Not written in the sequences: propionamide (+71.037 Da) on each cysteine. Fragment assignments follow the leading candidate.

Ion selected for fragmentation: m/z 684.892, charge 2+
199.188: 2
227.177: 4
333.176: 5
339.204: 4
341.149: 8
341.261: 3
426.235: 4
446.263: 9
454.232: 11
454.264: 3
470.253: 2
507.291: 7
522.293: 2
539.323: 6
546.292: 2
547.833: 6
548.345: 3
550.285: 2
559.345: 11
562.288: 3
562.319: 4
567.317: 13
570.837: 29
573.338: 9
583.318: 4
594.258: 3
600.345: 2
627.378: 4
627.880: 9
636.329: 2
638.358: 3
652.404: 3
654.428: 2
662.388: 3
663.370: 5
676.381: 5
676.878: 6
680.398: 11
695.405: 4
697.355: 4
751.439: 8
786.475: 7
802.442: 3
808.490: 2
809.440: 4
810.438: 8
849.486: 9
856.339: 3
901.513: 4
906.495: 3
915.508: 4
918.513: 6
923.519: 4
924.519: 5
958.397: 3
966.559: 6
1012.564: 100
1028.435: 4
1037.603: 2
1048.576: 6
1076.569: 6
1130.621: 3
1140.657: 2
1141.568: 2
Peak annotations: 1012.56 = y(9), 570.84 = y(10)^2+, 567.32 = int PENLL, 559.35 = y(5), 680.40 = int PENLLL, 454.23 = int PENL, 446.26 = y(4), 341.15 = int PEN, 810.44 = b(7), 786.48 = y(7), 676.88 = precursor-NH3^2+ iso1, 333.18 = y(3), 924.52 = b(8) iso1, 676.38 = precursor-NH3^2+, 915.51 = y(8), 583.32 = b(5), 627.38 = y(11)^2+, 339.20 = b(3)-H2O, 923.52 = b(8), 697.36 = b(6), 562.32 = y(10)-NH3^2+, 227.18 = int LL, 454.26 = b(4), 906.50 = b(8)-NH3, 654.43 = y(6)-H2O, 1140.66 = y(10)
Peptide candidates:
1. DLKPENLLLAS(+27.99)K, fairly confident, 90%
Mods: formylation on S11
Elemental formula: C61H105N15O20
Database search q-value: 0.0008
Residues the ladder does not order: A10-K12

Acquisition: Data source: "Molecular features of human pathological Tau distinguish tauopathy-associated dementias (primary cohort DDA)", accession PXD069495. The material is from Homo sapiens. Sample conditions: material: cerebral cortex; clinical group: chronic traumatic encephalopathy; extract: sarkosyl-insoluble fraction. The sample was digested using trypsin. The instrument was timsTOF Pro.